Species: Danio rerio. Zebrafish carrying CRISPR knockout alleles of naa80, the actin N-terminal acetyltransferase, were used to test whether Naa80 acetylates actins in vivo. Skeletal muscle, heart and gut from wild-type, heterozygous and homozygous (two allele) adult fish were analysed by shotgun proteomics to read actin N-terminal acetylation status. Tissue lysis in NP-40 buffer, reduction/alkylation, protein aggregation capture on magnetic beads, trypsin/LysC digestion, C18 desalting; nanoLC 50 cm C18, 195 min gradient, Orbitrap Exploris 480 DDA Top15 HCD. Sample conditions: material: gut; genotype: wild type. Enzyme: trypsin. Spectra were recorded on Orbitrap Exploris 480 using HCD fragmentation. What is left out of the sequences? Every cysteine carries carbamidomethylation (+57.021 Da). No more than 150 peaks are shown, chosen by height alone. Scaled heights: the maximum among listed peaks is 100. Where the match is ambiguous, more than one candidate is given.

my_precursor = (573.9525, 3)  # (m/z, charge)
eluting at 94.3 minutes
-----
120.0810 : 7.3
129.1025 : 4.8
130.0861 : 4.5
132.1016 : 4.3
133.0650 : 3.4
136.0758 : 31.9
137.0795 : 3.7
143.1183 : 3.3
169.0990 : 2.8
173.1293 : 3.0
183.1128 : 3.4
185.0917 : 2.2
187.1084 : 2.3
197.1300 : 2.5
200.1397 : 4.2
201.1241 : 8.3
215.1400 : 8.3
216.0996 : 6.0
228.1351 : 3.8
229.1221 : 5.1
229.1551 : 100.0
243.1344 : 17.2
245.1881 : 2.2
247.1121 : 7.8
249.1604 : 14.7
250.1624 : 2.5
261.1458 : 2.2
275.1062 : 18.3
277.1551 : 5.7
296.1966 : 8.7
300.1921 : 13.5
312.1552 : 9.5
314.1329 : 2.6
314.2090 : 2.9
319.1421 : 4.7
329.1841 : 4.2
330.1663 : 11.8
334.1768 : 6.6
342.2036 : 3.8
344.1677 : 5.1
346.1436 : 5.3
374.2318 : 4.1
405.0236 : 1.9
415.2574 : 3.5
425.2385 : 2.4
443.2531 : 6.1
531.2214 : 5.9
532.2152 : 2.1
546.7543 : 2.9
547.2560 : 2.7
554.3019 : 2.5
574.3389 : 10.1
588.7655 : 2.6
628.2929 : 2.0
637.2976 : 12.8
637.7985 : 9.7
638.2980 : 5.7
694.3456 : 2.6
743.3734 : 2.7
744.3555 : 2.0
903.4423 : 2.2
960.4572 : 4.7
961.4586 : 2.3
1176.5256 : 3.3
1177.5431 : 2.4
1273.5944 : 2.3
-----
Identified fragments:
  319.1421 y2 +HY
  531.2214 y4 +PD
  330.1663 y5 2+ +K
  903.4423 y7 +PF
  960.4572 y8 +G
  1176.5256 y10 +SE
  588.7655 y10 2+
  1273.5944 y11 +P
  637.2976 y11 2+
  277.1551 b2 +YL
  334.1768 b3 +G
  628.2929 y11-H2O 2+
  249.1604 a2
  314.1329 internal PSE
  120.0810 imm. F
  136.0758 imm. Y
  137.0795 imm. Y M+1
  250.1624 a2 M+1
  637.7985 y11 2+ M+1
  638.2980 y11 2+ M+2
  961.4586 y8 M+1
Putative IDs:
1. YLGLPSEGPFKPDHY	firm
Elemental formula: C82H114N18O23
Error: +3.0 ppm
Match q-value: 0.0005
Species: Danio rerio
Precursor neutral mass: 1718.836 Da